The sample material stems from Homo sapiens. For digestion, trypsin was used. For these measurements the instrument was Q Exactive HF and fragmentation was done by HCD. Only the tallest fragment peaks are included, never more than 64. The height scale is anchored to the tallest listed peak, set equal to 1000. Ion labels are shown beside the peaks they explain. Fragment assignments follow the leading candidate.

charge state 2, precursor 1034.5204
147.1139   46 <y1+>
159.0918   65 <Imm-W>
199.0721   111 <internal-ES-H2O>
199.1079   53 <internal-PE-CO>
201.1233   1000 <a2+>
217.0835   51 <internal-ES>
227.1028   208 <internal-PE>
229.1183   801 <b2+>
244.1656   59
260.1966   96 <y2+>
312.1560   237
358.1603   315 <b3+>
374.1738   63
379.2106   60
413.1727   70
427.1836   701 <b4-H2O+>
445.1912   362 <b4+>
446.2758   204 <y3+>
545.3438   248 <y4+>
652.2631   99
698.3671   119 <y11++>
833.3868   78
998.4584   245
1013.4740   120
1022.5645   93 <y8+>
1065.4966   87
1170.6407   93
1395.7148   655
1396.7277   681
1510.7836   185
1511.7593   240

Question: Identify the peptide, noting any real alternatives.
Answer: {"DLESIDPEFYNSIVWIK": "99%"}

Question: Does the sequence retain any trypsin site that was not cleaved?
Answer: Missed sites: 0.

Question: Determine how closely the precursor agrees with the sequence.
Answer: Computed m/z 1034.5173, giving +3.0 ppm error.

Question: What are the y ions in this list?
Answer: y1, y2, y3, y4, y8 and y11.

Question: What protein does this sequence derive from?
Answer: NEDD4-like E3 ubiquitin-protein ligase WWP2 (WWP2, O00308), residues 643 to 659.